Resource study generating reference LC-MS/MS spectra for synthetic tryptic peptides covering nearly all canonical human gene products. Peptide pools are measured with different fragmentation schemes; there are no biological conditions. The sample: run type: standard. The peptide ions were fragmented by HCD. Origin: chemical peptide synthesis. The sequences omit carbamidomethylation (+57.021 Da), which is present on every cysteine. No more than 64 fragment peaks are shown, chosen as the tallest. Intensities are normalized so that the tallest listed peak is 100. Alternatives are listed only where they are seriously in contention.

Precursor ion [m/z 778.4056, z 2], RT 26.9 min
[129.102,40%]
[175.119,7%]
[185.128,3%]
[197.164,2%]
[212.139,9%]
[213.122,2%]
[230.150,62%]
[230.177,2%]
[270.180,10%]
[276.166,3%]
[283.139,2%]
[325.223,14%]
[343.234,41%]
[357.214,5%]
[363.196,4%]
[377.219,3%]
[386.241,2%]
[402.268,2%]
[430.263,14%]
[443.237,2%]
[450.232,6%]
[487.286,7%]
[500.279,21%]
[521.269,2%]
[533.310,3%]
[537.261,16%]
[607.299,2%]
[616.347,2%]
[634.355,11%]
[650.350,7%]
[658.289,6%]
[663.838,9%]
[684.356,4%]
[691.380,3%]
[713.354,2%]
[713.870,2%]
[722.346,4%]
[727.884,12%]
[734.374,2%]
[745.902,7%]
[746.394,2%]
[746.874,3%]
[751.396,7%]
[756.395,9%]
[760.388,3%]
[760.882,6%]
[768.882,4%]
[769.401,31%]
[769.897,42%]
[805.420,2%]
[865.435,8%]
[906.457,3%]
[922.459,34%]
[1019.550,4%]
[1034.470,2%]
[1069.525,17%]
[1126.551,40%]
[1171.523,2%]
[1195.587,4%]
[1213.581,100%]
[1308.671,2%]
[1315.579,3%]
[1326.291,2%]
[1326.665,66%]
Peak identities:
1213.581: y12
1326.665: y13
230.150: b2
769.897: precursor-NH3++
343.234: b3
1126.551: y11
922.459: y9
769.401: precursor-H2O++
1069.525: y10
537.261: y5
430.263: b4
325.223: b3-H2O
727.884: y14++
634.355: b6
663.838: y13++
212.139: b2-H2O
865.435: y8
650.350: y6
751.396: y7
175.119: y1
487.286: b5
450.232: y4
363.196: y3
1195.587: y12-H2O
1019.550: b10
691.380: b7
276.166: y2
906.457: b9
386.241: int KISG
805.420: b8
616.347: b6-H2O
1308.671: y13-H2O
213.122: b2-NH3
607.299: y12++
734.374: y7-NH3
Peptide matches: {"TKISGFGNTLSSSTR": "99%"}
Monoisotopic mass: 1554.8002 Da
Order not shown by the fragments: none